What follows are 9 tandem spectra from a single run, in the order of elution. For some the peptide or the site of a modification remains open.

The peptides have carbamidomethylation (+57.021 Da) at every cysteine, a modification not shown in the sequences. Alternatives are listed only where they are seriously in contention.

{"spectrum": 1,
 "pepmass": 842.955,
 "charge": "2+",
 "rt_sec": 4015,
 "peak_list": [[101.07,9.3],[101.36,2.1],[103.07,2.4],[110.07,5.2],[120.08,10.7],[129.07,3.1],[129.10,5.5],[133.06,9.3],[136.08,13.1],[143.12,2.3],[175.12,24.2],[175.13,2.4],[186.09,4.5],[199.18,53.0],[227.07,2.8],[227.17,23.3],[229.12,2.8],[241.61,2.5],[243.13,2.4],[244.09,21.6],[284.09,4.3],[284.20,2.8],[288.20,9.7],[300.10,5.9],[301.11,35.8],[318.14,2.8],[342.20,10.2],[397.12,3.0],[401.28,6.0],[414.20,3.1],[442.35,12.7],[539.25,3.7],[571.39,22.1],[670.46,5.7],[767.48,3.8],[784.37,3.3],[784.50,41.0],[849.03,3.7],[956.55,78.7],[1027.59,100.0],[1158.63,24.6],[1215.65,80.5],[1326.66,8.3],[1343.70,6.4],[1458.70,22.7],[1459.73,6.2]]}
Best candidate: LLDQGMAGDNVGLLLR
Probability: 0.99
Other candidates: none found
Calculated mass: 1683.8978 Da | Backbone bonds with an ion: 12 of 15 | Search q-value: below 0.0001 | Order taken from the database: G8-D9, G12-L13
Fragment matches: 101.07: Imm-Q, 129.07: int(AG), 175.12: y1, 186.09: int(QG), 199.18: a2, 227.17: b2, 229.12: int(LD), 244.09: int(DQ), 284.20: int(GLL), 288.20: y2, 301.11: int(DQG), 342.20: b3, 401.28: y3, 414.20: int(LDQG), 571.39: y5, 670.46: y6, 767.48: y7-NH3, 784.50: y7, 956.55: y9, 1027.59: y10, 1158.63: y11, 1215.65: y12, 1343.70: y13

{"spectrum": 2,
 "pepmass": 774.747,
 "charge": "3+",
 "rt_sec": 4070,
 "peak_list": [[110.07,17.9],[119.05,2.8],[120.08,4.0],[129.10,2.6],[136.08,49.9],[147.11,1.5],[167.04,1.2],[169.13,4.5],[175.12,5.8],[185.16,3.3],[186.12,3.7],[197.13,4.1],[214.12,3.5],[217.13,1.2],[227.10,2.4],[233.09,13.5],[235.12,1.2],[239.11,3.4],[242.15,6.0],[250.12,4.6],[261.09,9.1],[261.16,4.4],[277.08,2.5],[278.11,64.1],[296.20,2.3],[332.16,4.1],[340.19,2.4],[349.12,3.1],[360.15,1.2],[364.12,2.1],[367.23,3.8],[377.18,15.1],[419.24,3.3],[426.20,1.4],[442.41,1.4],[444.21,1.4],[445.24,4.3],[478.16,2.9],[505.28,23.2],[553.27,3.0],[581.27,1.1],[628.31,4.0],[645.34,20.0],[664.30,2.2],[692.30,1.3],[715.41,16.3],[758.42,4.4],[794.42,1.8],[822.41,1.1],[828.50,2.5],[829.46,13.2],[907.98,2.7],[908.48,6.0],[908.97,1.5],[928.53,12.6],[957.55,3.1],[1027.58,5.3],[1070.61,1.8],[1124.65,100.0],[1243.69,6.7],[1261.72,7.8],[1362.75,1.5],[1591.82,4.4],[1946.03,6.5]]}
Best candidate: YNVIQLNDTHPVVAIPELMR
Probability: 0.99
Other candidates: none found
Calculated mass: 2321.2202 Da | Backbone bonds with an ion: 13 of 19 | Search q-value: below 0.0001 | Order taken from the database: Y1-N2, I4-L6, N7-D8, P16-E17, L18-M19
Fragment matches: 110.07: Imm-H, 136.08: Imm-Y, 169.13: int(PV-CO), 175.12: y1, 186.12: int(NV-CO), 197.13: int(PV), 214.12: int(NV), 227.10: int(PE), 235.12: int(HP), 239.11: int(TH), 242.15: int(IQ), 250.12: a2, 261.09: b2-NH3, 278.11: b2, 296.20: int(PVV), 340.19: int(IPE), 360.15: b3-NH3, 367.23: int(PVVA), 377.18: b3, 419.24: y3, 444.21: int(LNDT), 628.31: y5-NH3, 645.34: y5, 758.42: y6, 829.46: y7, 907.98: y16-H2O++, 908.48: y16-NH3++, 928.53: y8, 1027.58: y9, 1124.65: y10, 1243.69: y11-H2O, 1261.72: y11, 1362.75: y12, 1591.82: y14, 1946.03: y17

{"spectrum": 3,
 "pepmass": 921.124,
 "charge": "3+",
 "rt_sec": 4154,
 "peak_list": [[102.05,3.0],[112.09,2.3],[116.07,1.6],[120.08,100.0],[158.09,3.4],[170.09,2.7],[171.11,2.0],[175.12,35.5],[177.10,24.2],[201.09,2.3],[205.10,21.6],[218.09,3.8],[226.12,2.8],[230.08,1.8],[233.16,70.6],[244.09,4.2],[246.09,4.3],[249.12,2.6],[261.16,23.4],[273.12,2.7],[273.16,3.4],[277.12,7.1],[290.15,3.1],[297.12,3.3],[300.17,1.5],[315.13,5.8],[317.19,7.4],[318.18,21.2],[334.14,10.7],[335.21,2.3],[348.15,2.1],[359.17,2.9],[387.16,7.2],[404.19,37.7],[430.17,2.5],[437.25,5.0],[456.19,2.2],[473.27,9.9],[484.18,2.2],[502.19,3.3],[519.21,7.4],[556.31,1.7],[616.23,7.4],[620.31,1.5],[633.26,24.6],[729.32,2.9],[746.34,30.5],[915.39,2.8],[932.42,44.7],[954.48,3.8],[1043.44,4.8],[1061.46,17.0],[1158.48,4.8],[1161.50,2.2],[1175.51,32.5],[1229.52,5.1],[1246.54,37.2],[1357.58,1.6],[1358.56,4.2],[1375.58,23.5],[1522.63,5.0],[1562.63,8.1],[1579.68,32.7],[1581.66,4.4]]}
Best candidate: NMITGAAQMDGAILVVSAPDSVM(ox)PQTK
Probability: 0.60
Other candidates: none found
Fragment matches: 116.07: y2-NH3++, 218.09: a2, 246.09: b2, 359.17: b3, 473.27: y4, 556.31: y5-CH4SO, 620.31: y5, 954.48: y9-CH4SO, 1161.50: b12
Looks chimeric with: FIGFEANEWLNDNDR (2+, m/z 920.42): 175.12: y1, 261.16: b2, 290.15: y2, 318.18: b3, 404.19: y3, 519.21: y4, 633.26: y5, 746.34: y6, 932.42: y7, 1061.46: y8, 1175.51: y9, 1246.54: y10, 1375.58: y11, 1579.68: y13

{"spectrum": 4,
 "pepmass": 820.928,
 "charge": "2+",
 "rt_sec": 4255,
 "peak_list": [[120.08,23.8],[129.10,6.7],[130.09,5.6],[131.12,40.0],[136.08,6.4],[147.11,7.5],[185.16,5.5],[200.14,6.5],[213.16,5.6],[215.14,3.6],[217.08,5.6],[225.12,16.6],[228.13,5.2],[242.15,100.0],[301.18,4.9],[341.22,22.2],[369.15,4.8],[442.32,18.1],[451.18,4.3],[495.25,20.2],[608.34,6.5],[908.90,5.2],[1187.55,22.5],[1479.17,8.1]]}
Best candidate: LQVISDFTELGSGFK
Probability: 0.90
Other candidates: none found
Calculated mass: 1639.8457 Da | Backbone bonds with an ion: 6 of 14 | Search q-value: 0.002 | Order taken from the database: L1-Q2, S5-E9, G11-F14
Fragment matches: 120.08: Imm-F, 129.10: y1-H2O, 130.09: y1-NH3, 147.11: y1, 185.16: int(VI-CO), 200.14: int(QV-CO), 213.16: int(VI), 225.12: b2-NH3, 228.13: int(QV), 242.15: b2, 341.22: b3, 451.18: int(SDFT), 495.25: y5, 608.34: y6, 1187.55: y11

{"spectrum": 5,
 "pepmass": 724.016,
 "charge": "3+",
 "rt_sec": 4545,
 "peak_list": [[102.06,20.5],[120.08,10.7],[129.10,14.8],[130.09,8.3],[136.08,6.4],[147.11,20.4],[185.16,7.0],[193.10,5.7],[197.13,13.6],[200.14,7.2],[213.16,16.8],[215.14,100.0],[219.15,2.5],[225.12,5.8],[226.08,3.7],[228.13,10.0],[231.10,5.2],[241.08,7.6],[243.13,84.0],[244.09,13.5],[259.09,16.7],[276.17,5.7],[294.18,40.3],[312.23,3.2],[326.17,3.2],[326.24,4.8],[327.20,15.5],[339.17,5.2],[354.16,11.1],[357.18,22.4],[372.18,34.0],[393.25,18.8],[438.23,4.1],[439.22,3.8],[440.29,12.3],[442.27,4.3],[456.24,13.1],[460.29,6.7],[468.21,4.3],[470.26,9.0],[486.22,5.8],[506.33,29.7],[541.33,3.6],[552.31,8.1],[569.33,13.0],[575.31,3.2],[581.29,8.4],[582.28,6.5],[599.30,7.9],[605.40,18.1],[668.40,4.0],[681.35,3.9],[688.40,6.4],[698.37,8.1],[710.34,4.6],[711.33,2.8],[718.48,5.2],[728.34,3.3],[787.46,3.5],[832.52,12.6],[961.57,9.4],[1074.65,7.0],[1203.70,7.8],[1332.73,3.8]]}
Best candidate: GYTDVQQELSDM(ox)VLDLATR
Probability: 0.80
Other candidates: none found
Fragment matches: 102.06: Imm-E, 136.08: Imm-Y, 193.10: a2, 276.17: y2, 460.29: y4, 575.31: y5, 688.40: y6, 787.46: y7
Looks chimeric with: IEELENIVLVFK (2+, m/z 723.42): 147.11: y1, 243.13: b2, 294.18: y2, 372.18: b3, 393.25: y3, 506.33: y4, 605.40: y5, 718.48: y6, 728.34: b6, 832.52: y7, 961.57: y8, 1074.65: y9, 1203.70: y10, 1332.73: y11

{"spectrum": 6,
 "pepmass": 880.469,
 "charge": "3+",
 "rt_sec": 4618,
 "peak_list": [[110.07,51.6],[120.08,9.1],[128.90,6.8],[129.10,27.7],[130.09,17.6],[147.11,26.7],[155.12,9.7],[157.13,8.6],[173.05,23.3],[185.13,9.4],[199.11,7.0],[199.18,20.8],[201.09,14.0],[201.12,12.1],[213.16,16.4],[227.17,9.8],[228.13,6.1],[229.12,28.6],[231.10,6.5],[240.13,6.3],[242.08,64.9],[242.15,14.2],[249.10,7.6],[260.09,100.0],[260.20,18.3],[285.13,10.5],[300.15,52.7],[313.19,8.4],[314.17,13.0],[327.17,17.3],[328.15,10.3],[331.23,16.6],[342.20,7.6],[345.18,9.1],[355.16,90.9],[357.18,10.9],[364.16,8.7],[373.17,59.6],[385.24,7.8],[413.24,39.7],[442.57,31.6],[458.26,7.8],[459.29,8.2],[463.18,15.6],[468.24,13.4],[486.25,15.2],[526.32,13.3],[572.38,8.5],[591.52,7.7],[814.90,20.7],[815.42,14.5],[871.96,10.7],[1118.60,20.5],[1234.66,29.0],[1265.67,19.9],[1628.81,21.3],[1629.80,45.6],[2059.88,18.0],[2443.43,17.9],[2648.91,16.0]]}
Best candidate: DGSLIVEALLPEHFSGTATEIQAIK
Probability: 0.99
Other candidates: none found
Calculated mass: 2638.3854 Da | Backbone bonds with an ion: 12 of 24 | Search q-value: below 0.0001 | Order taken from the database: D1-G2, V6-L10, P11-H13, S15-E20
Fragment matches: 110.07: Imm-H, 120.08: Imm-F, 129.10: y1-H2O, 130.09: y1-NH3, 147.11: y1, 157.13: int(AL-CO), 173.05: b2, 185.13: int(AL), 199.18: int(LI-CO), 201.09: int(EA), 201.12: int(SL), 213.16: int(IV), 227.17: int(LI), 229.12: int(VE), 231.10: int(TE), 242.08: b3-H2O, 242.15: int(IQ), 260.09: b3, 260.20: y2, 285.13: int(HF), 300.15: int(VEA), 313.19: int(IQA), 314.17: int(EAL), 331.23: y3, 342.20: y6-H2O++, 345.18: a4, 355.16: b4-H2O, 364.16: int(PEH), 373.17: b4, 413.24: int(IVEA), 458.26: a5, 459.29: y4, 468.24: b5-H2O, 486.25: b5, 572.38: y5, 814.90: y15++, 1118.60: y11, 1265.67: y12, 1628.81: y15

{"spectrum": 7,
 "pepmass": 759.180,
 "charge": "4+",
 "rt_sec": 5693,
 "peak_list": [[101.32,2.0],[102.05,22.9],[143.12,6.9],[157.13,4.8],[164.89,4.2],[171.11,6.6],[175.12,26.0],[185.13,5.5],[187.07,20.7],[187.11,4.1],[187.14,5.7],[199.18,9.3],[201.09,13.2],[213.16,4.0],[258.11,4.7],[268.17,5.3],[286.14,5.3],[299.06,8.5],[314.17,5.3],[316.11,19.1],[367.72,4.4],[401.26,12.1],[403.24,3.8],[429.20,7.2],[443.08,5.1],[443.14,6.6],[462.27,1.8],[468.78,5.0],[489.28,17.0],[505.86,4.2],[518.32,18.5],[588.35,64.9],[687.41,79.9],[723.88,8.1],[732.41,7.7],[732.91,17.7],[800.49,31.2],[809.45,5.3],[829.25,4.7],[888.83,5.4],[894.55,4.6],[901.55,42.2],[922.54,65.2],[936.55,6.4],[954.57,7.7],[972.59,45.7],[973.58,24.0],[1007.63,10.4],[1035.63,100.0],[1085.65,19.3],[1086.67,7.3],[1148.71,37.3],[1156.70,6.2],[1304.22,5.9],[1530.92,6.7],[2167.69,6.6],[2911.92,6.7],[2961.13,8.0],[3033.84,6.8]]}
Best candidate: VAQSGRPLLIIAEDVEGEALATLVVNSLR
Probability: 0.99
Other candidates: none found
Calculated mass: 3032.6870 Da | Backbone bonds with an ion: 15 of 28 | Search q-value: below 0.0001 | Order taken from the database: V1-A2, Q3-L8, A12-D14, V15-E18, N26-L28
Fragment matches: 102.05: Imm-E, 143.12: a2, 157.13: int(IA-CO), 171.11: b2, 175.12: y1, 185.13: int(IA), 187.07: int(EG), 201.09: int(AE), 213.16: int(LV), 258.11: int(GEA), 286.14: int(VEG), 314.17: int(IAE), 316.11: int(AED), 429.20: int(IAED), 489.28: y4, 518.32: b10++, 588.35: y5, 687.41: y6, 732.41: b14++, 800.49: y7, 809.45: b8, 894.55: a9, 901.55: y8, 922.54: b9, 954.57: y9-H2O, 972.59: y9, 1007.63: a10, 1035.63: b10, 1085.65: y10, 1148.71: b11, 1156.70: y11

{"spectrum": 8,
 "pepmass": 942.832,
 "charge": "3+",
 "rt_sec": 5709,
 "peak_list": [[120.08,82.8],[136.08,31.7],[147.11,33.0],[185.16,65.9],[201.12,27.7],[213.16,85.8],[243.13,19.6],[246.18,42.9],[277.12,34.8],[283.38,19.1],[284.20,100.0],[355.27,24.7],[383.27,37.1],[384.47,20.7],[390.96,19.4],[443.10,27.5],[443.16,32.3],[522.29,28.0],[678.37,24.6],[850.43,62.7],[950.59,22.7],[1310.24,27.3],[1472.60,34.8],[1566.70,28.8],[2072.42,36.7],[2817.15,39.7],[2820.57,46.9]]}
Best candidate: VIAVYDLGGGTFDISILELGDGVFEVK
Probability: 0.90
Other candidates: none found
Calculated mass: 2825.4739 Da | Backbone bonds with an ion: 8 of 26 | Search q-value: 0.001 | Order taken from the database: V1-I2, Y5-L19, G20-D21, G22-V23, F24-E25
Fragment matches: 120.08: Imm-F, 136.08: Imm-Y, 147.11: y1, 185.16: a2, 201.12: int(IS), 213.16: b2, 243.13: int(LE), 246.18: y2, 277.12: int(FE), 284.20: b3, 355.27: a4, 383.27: b4, 522.29: y4, 678.37: y6, 850.43: y8

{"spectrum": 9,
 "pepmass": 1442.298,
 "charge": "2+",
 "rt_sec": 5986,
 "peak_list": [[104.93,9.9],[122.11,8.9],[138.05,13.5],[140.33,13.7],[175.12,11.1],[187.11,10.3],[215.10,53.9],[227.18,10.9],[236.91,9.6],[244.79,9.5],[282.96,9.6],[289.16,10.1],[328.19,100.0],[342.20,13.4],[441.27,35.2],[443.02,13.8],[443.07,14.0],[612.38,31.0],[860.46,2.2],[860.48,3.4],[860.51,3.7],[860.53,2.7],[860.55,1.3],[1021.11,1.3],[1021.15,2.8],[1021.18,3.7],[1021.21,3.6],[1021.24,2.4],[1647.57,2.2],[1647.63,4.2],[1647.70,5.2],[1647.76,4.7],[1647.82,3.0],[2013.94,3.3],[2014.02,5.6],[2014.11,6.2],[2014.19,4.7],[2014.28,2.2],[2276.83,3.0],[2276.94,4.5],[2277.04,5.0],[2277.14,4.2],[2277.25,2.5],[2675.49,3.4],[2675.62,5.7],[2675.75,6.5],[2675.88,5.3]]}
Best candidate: DVLLLDVTPLSLGIETMGGVFTPLINR
Probability: 0.90
Other candidates: none found
Calculated mass: 2882.5827 Da | Backbone bonds with an ion: 7 of 26 | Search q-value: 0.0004 | Order taken from the database: D1-V2, L5-V20, F21-T22, P23-I25
Fragment matches: 175.12: y1, 187.11: a2, 215.10: b2, 227.18: int(LL), 289.16: y2, 328.19: b3, 342.20: int(LLD), 441.27: b4, 612.38: y5, 860.51: y7

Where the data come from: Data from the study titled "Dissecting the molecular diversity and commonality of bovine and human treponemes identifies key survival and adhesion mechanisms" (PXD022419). Experimental condition: material: cell pellet. The peptides result from digestion with trypsin. Mass spectrometer used: Q Exactive.